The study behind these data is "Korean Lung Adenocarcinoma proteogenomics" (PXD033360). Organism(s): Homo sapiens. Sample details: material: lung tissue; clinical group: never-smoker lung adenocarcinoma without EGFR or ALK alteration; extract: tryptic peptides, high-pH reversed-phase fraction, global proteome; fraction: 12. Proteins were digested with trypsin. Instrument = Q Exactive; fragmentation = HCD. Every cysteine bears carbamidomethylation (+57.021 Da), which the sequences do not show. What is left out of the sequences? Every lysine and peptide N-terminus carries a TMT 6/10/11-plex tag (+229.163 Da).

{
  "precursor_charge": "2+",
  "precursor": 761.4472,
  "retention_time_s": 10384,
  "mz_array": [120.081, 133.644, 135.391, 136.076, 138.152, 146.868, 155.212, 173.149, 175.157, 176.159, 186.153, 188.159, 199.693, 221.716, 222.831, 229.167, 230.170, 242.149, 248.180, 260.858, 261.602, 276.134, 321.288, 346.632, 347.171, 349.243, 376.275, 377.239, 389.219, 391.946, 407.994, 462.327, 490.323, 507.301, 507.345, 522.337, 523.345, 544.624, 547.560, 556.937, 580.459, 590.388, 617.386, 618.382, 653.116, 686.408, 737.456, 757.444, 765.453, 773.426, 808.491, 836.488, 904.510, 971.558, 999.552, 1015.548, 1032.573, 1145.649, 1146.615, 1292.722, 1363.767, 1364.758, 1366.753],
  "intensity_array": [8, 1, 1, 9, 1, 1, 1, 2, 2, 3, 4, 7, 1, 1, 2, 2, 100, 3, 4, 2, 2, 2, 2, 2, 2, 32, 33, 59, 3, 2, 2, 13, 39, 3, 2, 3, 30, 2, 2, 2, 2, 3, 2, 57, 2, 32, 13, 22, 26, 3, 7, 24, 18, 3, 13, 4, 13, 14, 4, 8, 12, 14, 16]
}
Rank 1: FLQFAYFK (99%)
Mods: only the fixed ones; Mass error: +0.1 ppm; Share of listed intensity explained: 83%; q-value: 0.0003; Source protein: Cartilage-associated protein (CRTAP, O75718); Observed mass: 1520.880 Da; Order taken from the database: none
Annotation: intact tag = 230.170 | b1 = 377.239 | b3 = 618.382 | b2 = 490.323 | y1 = 376.275 | y3 = 686.408 | a1 = 349.243 | y2 = 523.345 | b4 = 765.453 | b5 = 836.488 | y4 = 757.444 | y5 = 904.510 | y7 = 1145.649 | a2 = 462.327 | a4 = 737.456 | y6 = 1032.573 | b6 = 999.552 | immonium Y = 136.076 | immonium F = 120.081 | a5 = 808.491 | y6-NH3 = 1015.548 | b7 = 1146.615 | a3 = 590.388 | int. LQ = 242.149 | int. LQF = 389.219 | a6 = 971.558 | int. QF = 276.134 | int. QFA = 347.171